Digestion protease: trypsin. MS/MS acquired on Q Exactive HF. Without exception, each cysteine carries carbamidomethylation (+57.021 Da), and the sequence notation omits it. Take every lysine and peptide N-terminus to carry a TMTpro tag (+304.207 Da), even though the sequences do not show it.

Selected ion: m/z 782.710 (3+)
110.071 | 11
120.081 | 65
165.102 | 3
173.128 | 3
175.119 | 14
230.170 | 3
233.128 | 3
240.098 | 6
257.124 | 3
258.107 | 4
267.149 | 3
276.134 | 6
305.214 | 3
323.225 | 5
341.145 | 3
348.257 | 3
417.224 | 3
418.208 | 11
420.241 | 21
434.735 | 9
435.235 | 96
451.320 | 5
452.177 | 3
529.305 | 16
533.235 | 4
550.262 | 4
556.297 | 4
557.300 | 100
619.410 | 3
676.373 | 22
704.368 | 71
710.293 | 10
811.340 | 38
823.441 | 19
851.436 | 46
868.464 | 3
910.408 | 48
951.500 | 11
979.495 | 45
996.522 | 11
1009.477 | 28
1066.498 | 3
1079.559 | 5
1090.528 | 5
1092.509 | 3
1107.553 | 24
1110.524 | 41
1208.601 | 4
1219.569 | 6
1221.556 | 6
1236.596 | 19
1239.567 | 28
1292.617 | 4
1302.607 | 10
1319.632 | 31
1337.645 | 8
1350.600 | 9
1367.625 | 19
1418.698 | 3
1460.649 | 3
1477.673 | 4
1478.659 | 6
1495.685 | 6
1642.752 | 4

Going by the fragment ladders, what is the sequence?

Converting the precursor at m/z 782.710 (3+) to neutral mass gives 2345.108 Da.

y ions read from the C-terminal end; the starting point is water plus a proton (19.018):
y1 175.119: +156.101 = R
y3 435.235: +260.116 = possibly L/I + M(+15.99), or P + Y (order not shown)
y4 550.262: +115.027 = D
y5 710.293: +160.031 = C(+57.02)
y6 811.340: +101.047 = T
y7 910.408: +99.068 = V
y8 1009.477: +99.069 = V
y9 1110.524: +101.047 = T
y10 1239.567: +129.043 = E
y11 1367.625: +128.058 = Q
y12 1495.685: +128.060 = Q
y13 1642.752: +147.067 = F
Going from the last y ion to the whole peptide (MH+): 703.36 = a gap (residues unknown)

b ions in order from the N-terminus, measured from a proton (1.007):
b1 420.241: +419.234 = D with the terminal +304.21
b2 557.300: +137.059 = H
b3 704.368: +147.068 = F
b4 851.436: +147.068 = F
b5 979.495: +128.059 = Q
b6 1107.553: +128.058 = Q
b7 1236.596: +129.043 = E
b8 1337.645: +101.049 = T

Partial sequence: DHFFQQETVVTCD[260.116 Da]R.

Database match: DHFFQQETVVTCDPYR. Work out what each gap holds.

260.116 Da is PY, whose residues add up to 260.116.
Whole peptide: calculated 2345.107 Da, measured 2345.108.

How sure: near certain, 99%
Peak labels: 557.300 b2, 435.235 y3, 704.368 b3, 120.081 F immonium, 910.408 y7, 851.436 b4, 979.495 b5, 1110.524 y9, 811.340 y6, 1319.632 b8-18, 1009.477 y8, 1239.567 y10, 1107.553 b6, 676.373 a3, 420.241 b1, 1236.596 b7, 823.441 a4, 1367.625 y11, 529.305 a2, 175.119 y1, 418.208 y3-17, 951.500 a5, 110.071 H immonium, 710.293 y5, 1350.600 y11-17, 1337.645 b8, 1219.569 b7-17, 1495.685 y12, 1221.556 y10-18, 1478.659 y12-17, 240.098 QE-18 internal, 276.134 FQ internal, 1079.559 a6, 1090.528 b6-17, 258.107 QE internal, 1642.752 y13, 1208.601 a7, 533.235 y4-17, 1477.673 y12-18, 550.262 y4, 257.124 QQ internal, 1418.698 b9-18, 305.214 tag ion, 417.224 y3-18, 1092.509 y9-18